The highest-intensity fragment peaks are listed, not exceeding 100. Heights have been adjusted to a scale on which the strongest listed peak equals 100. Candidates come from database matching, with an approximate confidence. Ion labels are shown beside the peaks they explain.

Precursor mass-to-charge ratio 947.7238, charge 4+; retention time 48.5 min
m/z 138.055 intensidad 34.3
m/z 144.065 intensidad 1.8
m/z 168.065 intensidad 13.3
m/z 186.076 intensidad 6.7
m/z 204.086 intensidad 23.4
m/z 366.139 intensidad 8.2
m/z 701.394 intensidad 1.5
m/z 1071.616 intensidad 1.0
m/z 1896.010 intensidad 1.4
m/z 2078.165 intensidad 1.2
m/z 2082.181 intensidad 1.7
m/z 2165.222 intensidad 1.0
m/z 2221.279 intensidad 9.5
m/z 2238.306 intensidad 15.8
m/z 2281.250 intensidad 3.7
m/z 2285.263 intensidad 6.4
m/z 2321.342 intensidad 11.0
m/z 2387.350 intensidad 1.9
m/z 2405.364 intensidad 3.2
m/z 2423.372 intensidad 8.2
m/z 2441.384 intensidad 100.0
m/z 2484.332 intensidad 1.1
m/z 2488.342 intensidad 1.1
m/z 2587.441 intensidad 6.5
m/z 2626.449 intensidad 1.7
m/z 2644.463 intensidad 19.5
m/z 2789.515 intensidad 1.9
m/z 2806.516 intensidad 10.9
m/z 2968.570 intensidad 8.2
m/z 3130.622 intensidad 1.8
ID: unidentified
Neutral mass: 3786.866 Da

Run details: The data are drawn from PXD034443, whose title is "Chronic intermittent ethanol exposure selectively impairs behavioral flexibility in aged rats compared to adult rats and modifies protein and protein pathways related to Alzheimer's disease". In terms of species, the sample is from Rattus norvegicus. Sample conditions: material: hippocampus; time: young adult (8 weeks old at start); tmt mix: ethanol gavage and water gavage rats; fraction: 9. Digestion was done with trypsin. Acquired on Q Exactive HF.